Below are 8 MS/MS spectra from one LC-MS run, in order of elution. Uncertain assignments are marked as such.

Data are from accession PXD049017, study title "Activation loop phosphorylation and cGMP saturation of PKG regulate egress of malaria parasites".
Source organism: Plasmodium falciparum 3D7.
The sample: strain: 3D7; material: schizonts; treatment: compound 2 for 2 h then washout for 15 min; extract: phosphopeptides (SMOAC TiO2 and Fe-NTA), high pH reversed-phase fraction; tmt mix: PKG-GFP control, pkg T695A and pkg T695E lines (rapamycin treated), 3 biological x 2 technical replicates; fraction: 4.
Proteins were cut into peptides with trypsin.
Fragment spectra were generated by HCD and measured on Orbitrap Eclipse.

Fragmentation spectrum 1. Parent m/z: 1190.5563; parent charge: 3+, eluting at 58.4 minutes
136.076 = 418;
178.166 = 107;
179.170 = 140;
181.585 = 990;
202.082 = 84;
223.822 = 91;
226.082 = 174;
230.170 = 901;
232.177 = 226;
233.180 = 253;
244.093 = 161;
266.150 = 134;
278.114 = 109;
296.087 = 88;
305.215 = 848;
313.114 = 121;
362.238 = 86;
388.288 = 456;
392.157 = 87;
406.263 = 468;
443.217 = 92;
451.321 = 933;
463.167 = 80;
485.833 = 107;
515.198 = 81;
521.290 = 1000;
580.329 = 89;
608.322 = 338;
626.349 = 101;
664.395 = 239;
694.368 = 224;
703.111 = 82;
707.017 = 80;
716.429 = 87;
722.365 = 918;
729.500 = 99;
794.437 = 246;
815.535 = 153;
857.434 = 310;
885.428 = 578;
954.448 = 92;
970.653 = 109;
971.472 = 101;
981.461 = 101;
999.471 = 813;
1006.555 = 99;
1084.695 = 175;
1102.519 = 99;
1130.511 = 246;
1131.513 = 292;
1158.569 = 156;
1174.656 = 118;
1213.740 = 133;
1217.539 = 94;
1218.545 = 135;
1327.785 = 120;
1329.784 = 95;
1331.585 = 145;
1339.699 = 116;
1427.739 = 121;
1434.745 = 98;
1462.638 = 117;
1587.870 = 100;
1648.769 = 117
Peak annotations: {"451.321": "y1 +K[TMTpro]", "970.653": "y3 +SK[TMTpro]", "485.833": "y3++", "1084.695": "y4 +N", "1213.740": "y5 +E", "1327.785": "y6 +N", "664.395": "y6++", "406.263": "b1 +[TMTpro]-T", "521.290": "b2 +D", "608.322": "b3 +S", "722.365": "b4 +N", "885.428": "b5 +Y", "999.471": "b6 +N", "1130.511": "b7 +M", "1217.539": "b8 +S", "1331.585": "b9 +N", "981.461": "b6-H2O", "580.329": "a3", "694.368": "a4", "857.434": "a5", "971.472": "a6", "1102.519": "a7", "202.082": "internal SN", "226.082": "internal NE-H2O", "244.093": "internal NE", "278.114": "internal NY", "392.157": "internal NYN", "136.076": "imm. Y", "305.215": "tag ion", "1131.513": "b7 M+1", "1218.545": "b8 M+1"}
Leading candidate: [TMTpro]-TDSNYNMSNENES[Phospho]ISGDNENSK[TMTpro]K[TMTpro], probability 50%; alternatively [TMTpro]-TDSNYNMSNENESIS[Phospho]GDNENSK[TMTpro]K[TMTpro], probability 45%

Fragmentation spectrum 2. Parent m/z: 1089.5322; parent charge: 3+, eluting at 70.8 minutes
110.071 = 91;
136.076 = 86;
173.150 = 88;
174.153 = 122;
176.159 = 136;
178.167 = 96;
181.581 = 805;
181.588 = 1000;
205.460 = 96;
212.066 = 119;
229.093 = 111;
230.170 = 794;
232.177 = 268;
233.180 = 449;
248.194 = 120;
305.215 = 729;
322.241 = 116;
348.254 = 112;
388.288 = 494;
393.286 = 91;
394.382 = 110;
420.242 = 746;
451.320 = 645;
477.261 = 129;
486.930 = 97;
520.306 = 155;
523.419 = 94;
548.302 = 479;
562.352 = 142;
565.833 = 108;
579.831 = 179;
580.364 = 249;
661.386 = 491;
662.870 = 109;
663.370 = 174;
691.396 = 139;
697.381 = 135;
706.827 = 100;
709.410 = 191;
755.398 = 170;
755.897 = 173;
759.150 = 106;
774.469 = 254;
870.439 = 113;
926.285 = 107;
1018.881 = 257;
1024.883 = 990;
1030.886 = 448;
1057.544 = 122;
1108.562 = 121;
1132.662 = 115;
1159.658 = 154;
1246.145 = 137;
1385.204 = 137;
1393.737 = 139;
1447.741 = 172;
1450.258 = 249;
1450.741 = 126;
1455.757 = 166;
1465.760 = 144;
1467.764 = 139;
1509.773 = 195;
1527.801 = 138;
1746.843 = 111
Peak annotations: {"451.320": "y1 +K[TMTpro]", "580.364": "y2 +E", "709.410": "y3 +E", "420.242": "b1 +[TMTpro]-D", "477.261": "b2 +G", "548.302": "b3 +A", "661.386": "b4 +I", "774.469": "b5 +I", "579.831": "b8++ +NNR", "562.352": "y2-H2O", "691.396": "y3-H2O", "662.870": "b10-H3PO4++", "520.306": "a3", "136.076": "imm. Y", "305.215": "tag ion", "663.370": "b10-H3PO4++ M+1"}
Leading candidate: [TMTpro]-DGAIINNRPS[Phospho]S[Phospho]DEEYK[TMTpro]EEK[TMTpro], probability 65%; alternatively [TMTpro]-DGAIINNRPS[Phospho]SDEEY[Phospho]K[TMTpro]EEK[TMTpro], probability 30%; alternatively [TMTpro]-DGAIINNRPSS[Phospho]DEEY[Phospho]K[TMTpro]EEK[TMTpro], probability 5%

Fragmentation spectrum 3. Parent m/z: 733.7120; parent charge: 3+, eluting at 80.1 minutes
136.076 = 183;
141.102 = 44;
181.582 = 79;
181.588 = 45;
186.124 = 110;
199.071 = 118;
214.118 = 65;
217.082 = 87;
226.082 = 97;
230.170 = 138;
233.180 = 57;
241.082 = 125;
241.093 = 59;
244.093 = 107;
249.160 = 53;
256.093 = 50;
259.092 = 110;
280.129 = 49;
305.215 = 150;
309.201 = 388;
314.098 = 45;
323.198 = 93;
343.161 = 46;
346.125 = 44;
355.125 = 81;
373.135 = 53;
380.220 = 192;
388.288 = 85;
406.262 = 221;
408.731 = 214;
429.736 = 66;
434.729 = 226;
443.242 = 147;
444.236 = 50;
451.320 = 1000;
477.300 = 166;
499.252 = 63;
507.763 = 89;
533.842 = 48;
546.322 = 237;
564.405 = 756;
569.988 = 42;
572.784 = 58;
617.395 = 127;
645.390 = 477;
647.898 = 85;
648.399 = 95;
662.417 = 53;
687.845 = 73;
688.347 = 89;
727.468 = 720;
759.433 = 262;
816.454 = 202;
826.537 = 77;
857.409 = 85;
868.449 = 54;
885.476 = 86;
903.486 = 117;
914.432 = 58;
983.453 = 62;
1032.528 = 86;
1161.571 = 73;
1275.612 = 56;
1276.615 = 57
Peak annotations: {"451.320": "y1 +K[TMTpro]", "564.405": "y2 +L", "727.468": "y3 +Y", "826.537": "y4 +V", "406.262": "b1 +[TMTpro]-T", "477.300": "b2 +A", "857.409": "b5 +S[Phospho]VN", "914.432": "b6 +G", "546.322": "b3-H3PO4", "645.390": "b4-H3PO4", "759.433": "b5-H3PO4", "816.454": "b6-H3PO4", "903.486": "b7-H3PO4", "983.453": "b7-H2O", "1032.528": "b8-H3PO4", "1161.571": "b9-H3PO4", "1275.612": "b10-H3PO4", "186.124": "internal VN-CO", "199.071": "internal SE-H2O", "214.118": "internal VN", "217.082": "internal SE", "226.082": "internal EN-H2O", "241.082": "internal EE-H2O", "244.093": "internal EN", "259.092": "internal EE", "343.161": "internal ENV", "346.125": "internal SEE", "355.125": "internal EEN-H2O", "373.135": "internal EEN", "136.076": "imm. Y", "305.215": "tag ion", "1276.615": "b10-H3PO4 M+1"}
Leading candidate: [TMTpro]-TAS[Phospho]VNGSEENVYLK[TMTpro], probability 99%
Chemical formula: C80[13C]14H154N19[15N]4O34P
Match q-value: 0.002
Order not shown by the fragments: S3-N5, S7-N10

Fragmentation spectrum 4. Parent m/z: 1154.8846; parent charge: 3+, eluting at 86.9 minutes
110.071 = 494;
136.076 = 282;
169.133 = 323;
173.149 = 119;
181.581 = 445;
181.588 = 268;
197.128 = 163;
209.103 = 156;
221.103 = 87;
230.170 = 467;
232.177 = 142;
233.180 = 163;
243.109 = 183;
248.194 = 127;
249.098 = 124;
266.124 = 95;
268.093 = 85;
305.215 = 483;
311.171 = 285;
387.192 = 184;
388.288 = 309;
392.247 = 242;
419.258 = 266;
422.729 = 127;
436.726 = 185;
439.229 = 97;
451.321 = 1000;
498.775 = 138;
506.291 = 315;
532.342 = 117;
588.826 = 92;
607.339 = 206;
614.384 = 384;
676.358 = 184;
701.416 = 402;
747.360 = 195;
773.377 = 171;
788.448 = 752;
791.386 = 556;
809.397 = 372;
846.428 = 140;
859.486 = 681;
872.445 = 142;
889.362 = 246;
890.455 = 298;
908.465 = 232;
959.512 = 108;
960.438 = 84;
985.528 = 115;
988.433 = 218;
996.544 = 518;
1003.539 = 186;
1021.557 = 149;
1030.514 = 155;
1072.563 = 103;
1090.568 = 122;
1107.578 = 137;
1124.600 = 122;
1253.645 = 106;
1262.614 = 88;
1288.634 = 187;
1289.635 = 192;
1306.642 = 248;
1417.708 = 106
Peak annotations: {"451.321": "y1 +K[TMTpro]", "614.384": "y2 +Y", "701.416": "y3 +S", "788.448": "y4 +S", "859.486": "y5 +A", "996.544": "y6 +H", "498.775": "y6++", "1124.600": "y7 +Q", "1253.645": "y8 +E", "392.247": "b1 +[TMTpro]-S", "506.291": "b2 +N", "607.339": "b3 +T", "889.362": "b5 +S[Phospho]D", "988.433": "b6 +V", "1107.578": "y7-NH3", "676.358": "b4-H3PO4", "791.386": "b5-H3PO4", "890.455": "b6-H3PO4", "1003.539": "b7-H3PO4", "1090.568": "b8-H3PO4", "1306.642": "b10-H3PO4", "960.438": "a6", "169.133": "internal PV-CO", "197.128": "internal PV", "209.103": "internal HA", "243.109": "internal NQ", "266.124": "internal QH", "311.171": "internal PVN", "439.229": "internal PVNQ", "110.071": "imm. H", "136.076": "imm. Y", "305.215": "tag ion"}
Leading candidate: [TMTpro]-SNTS[Phospho]DVLSSEPVNQGFYEQHASSYK[TMTpro], probability 50%; alternatively [TMTpro]-SNTSDVLS[Phospho]SEPVNQGFYEQHASSYK[TMTpro], probability 30%; alternatively [TMTpro]-SNTSDVLSS[Phospho]EPVNQGFYEQHASSYK[TMTpro], probability 20%

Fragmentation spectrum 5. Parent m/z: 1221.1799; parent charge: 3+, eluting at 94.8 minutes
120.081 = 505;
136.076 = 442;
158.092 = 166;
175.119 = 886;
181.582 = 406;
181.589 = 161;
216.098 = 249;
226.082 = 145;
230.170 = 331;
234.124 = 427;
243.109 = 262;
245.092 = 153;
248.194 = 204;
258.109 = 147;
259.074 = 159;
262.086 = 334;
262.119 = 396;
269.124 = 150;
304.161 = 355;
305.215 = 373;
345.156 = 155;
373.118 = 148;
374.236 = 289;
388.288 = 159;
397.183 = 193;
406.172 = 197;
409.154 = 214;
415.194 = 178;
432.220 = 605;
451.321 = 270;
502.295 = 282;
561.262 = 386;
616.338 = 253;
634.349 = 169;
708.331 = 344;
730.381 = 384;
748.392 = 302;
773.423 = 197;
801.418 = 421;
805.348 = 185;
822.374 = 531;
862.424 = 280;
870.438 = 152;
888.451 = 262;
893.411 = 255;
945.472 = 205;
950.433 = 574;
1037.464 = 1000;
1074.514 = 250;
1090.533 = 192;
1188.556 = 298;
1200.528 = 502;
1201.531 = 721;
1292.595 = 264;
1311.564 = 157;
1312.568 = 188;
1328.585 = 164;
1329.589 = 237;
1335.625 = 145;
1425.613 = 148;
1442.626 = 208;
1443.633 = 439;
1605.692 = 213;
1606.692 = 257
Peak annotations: {"175.119": "y1 +R", "304.161": "y2 +E", "432.220": "y3 +Q", "561.262": "y4 +E", "708.331": "y5 +F", "822.374": "y6 +N", "893.411": "y7 +A", "950.433": "y8 +G", "1037.464": "y9 +S", "1200.528": "y10 +Y", "1328.585": "y11 +Q", "1442.626": "y12 +N", "1605.692": "y13 +Y", "158.092": "y1-NH3", "415.194": "y3-NH3", "805.348": "y6-NH3", "1311.564": "y11-NH3", "1425.613": "y12-NH3", "502.295": "b2-H3PO4", "616.338": "b3-H3PO4", "730.381": "b4-H3PO4", "801.418": "b5-H3PO4", "888.451": "b6-H3PO4", "945.472": "b7-H3PO4", "1074.514": "b8-H3PO4", "1188.556": "b9-H3PO4", "1335.625": "b10-H3PO4", "216.098": "internal SQ", "234.124": "internal NF-CO", "243.109": "internal QN", "258.109": "internal EQ", "262.086": "internal M[Oxidation]N", "262.119": "internal NF", "406.172": "internal YNQ", "409.154": "internal M[Oxidation]NF", "120.081": "imm. F", "136.076": "imm. Y", "305.215": "tag ion", "1201.531": "y10 M+1", "1312.568": "y11-NH3 M+1", "1329.589": "y11 M+1", "1606.692": "y13 M+1"}
Leading candidate: [TMTpro]-S[Phospho]QNNASGENFSQM[Oxidation]NFYNQYSGANFEQER, probability 98%
Chemical formula: C145[13C]7H219N42[15N]2O58PS
Order not shown by the fragments: S1-F15

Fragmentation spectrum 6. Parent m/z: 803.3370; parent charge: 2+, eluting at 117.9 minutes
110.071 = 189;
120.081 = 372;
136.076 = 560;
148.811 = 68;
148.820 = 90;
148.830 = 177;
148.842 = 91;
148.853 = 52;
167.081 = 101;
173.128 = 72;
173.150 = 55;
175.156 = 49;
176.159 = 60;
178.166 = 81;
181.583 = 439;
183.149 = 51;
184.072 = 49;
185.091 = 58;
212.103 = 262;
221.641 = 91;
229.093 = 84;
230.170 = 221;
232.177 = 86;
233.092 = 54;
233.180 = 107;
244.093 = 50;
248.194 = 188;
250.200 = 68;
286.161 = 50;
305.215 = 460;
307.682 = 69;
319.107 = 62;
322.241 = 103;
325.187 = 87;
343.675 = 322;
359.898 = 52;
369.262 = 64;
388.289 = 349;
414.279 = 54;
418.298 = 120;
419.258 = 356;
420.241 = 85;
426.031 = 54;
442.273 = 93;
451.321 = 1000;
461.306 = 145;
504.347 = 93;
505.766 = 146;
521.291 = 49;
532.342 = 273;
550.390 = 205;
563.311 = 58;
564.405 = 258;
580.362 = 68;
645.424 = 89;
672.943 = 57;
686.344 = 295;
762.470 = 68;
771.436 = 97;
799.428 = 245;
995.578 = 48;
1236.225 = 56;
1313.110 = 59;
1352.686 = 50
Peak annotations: no ion series assigned
Leading candidate: not identified

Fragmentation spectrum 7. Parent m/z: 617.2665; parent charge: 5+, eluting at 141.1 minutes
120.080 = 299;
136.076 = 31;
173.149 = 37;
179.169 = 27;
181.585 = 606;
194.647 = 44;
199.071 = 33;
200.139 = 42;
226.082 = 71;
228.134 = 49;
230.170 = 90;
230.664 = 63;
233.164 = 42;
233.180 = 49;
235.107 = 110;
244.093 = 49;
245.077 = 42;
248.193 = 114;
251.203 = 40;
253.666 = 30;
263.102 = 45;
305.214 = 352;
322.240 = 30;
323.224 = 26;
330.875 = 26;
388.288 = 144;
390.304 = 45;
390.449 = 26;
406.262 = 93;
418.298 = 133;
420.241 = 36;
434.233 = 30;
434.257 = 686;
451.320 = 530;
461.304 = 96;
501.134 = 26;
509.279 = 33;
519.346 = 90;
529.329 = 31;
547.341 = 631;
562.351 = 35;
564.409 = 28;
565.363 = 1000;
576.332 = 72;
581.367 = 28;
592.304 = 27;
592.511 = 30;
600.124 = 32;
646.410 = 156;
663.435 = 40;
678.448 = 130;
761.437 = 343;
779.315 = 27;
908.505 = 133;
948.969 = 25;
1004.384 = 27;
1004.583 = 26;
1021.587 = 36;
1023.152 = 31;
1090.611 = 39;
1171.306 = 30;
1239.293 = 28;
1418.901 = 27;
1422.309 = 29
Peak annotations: no ion series assigned
Leading candidate: unidentified

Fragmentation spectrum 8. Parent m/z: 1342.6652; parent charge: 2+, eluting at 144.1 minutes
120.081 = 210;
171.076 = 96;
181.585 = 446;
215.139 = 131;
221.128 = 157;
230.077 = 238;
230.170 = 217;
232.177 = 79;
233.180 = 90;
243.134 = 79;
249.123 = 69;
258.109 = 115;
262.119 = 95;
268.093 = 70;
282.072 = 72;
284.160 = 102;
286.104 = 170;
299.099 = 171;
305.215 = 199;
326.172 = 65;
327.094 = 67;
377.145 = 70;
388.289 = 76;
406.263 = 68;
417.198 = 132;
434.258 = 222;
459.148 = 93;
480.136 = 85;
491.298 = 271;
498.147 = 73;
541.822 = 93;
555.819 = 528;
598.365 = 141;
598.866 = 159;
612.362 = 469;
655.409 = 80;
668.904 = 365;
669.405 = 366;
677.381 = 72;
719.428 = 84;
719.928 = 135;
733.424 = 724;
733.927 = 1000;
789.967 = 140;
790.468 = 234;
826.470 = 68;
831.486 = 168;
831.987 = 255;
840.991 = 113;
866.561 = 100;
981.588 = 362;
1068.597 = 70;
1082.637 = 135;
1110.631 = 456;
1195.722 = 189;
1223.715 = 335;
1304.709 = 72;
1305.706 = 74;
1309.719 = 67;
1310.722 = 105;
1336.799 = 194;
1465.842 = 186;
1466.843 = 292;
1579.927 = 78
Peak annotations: {"434.258": "b1 +[TMTpro]-E", "866.561": "b2 +K[TMTpro]", "981.588": "b3 +D", "1110.631": "b4 +E", "1223.715": "b5 +I", "1336.799": "b6 +I", "1465.842": "b7 +E", "789.967": "b8++ +I", "215.139": "y2-H2O", "417.198": "y4-H2O", "831.486": "b9-H3PO4++", "406.263": "a1", "1082.637": "a4", "1195.722": "a5", "377.145": "internal FND", "459.148": "internal NDND", "677.381": "internal K[TMTpro]DE", "790.468": "internal K[TMTpro]DEI", "120.081": "imm. F", "305.215": "tag ion", "831.987": "b9-H3PO4++ M+1", "1466.843": "b7 M+1"}
Leading candidate: [TMTpro]-EK[TMTpro]DEIIEIT[Phospho]FNDNDSTI, probability 90%
Chemical formula: C101[13C]14H185N22[15N]4O44P
Order not shown by the fragments: T9-I17